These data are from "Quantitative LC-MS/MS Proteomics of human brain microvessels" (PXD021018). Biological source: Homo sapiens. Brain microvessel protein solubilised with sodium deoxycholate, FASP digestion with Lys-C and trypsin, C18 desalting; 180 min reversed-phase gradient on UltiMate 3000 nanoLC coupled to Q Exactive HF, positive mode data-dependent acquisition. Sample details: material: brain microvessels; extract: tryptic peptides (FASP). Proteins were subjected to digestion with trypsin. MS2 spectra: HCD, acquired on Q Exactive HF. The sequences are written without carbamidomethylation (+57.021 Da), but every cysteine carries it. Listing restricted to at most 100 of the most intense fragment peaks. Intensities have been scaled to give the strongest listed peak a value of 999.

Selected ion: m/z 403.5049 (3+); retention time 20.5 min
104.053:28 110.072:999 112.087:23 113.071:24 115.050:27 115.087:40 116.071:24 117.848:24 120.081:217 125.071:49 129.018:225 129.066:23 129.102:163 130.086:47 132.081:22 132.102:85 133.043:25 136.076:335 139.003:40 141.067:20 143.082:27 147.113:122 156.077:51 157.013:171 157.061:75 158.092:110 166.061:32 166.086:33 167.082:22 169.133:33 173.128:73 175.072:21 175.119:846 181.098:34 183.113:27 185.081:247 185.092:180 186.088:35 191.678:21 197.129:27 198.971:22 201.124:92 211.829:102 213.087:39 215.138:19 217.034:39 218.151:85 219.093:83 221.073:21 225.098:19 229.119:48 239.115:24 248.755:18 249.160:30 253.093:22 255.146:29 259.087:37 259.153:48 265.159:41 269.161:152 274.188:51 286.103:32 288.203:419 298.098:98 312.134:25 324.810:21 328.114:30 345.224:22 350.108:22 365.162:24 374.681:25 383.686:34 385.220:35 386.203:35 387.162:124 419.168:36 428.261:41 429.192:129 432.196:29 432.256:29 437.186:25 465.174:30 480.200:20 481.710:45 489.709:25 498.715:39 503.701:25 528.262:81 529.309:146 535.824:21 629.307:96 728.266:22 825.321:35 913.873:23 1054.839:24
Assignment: DPDDHTVCHL
Confidence: 98%
Mods: only the fixed ones | Monoisotopic mass: 1207.4928 Da | Explained intensity: 27% | Backbone bonds with an ion: 9 of 9 | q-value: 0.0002 | Taxon: Homo sapiens | Residues whose order the peaks leave open: none
Labelled peaks: imm. H = 110.072 | y1 = 132.102 | imm. C(cam) = 133.043 | a2 = 185.092 | b2 = 213.087 | y2 = 269.161 | b3 = 328.114 | y9³⁺ = 365.162 | y6-H2O²⁺ = 374.681 | y6²⁺ = 383.686 | y3 = 429.192 | y7-H2O²⁺ = 432.196 | int PDDH = 465.174 | y8-H2O²⁺ = 489.709 | y8²⁺ = 498.715 | y4 = 528.262 | y5 = 629.307